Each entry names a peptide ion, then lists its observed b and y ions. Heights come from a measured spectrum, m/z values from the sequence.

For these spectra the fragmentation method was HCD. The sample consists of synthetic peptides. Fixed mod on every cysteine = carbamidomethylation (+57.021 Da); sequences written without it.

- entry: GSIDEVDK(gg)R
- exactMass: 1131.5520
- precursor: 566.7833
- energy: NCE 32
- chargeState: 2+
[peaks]
(145.061;5) = b2
(175.119;7) = y1
(258.145;2) = b3
(373.172;7) = b4
(417.257;23) = y2
(438.215;2) = y6²⁺
(494.757;2) = y7²⁺
(502.214;3) = b5
(532.284;40) = y3
(538.273;2) = y8²⁺
(631.352;42) = y4
(760.395;41) = y5
(875.422;100) = y6
(988.506;7) = y7
//

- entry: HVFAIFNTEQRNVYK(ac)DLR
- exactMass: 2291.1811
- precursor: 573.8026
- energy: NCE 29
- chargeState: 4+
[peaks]
(175.119;10) = y1
(237.135;39) = b2
(288.203;88) = y2
(384.203;11) = b3
(403.230;13) = y3
(455.240;82) = b4
(465.745;5) = b8²⁺
(553.309;5) = y8²⁺
(568.324;100) = b5
(573.336;30) = y4
(617.339;61) = y9²⁺
(681.860;48) = y10²⁺
(715.393;26) = b6
(729.368;18) = b12²⁺
(732.384;67) = y11²⁺
(736.399;32) = y5
(778.902;4) = b13²⁺
(789.405;88) = y12²⁺
(862.939;24) = y13²⁺
//

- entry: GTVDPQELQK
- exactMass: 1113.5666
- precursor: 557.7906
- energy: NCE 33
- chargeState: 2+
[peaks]
(147.113;10) = y1
(159.076;18) = b2
(258.145;8) = b3
(275.171;6) = y2
(371.708;33) = y6²⁺
(373.172;5) = b4
(388.255;10) = y3
(429.222;2) = y7²⁺
(517.298;10) = y4
(645.357;7) = y5
(742.409;100) = y6
(840.410;3) = b8
(857.436;34) = y7
(956.505;8) = y8
//

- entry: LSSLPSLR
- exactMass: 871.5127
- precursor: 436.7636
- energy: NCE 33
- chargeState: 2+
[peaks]
(175.119;48) = y1
(201.123;30) = b2
(236.648;12) = y4²⁺
(288.155;3) = b3
(288.203;6) = y2
(375.235;4) = y3
(472.288;100) = y4
(585.372;7) = y5
(672.404;69) = y6
(759.436;58) = y7
//

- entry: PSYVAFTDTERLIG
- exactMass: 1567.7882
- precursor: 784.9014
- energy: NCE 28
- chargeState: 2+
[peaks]
(185.092;33) = b2
(348.155;61) = b3
(447.224;50) = b4
(458.309;11) = y4
(518.261;50) = b5
(634.301;22) = b11²⁺
(665.329;11) = b6
(688.399;28) = y6
(690.843;67) = b12²⁺
(747.385;33) = b13²⁺
(803.426;39) = y7
(904.473;56) = y8
(1051.542;61) = y9
(1122.579;100) = y10
(1221.647;17) = y11
(1384.711;11) = y12
(1471.743;17) = y13
//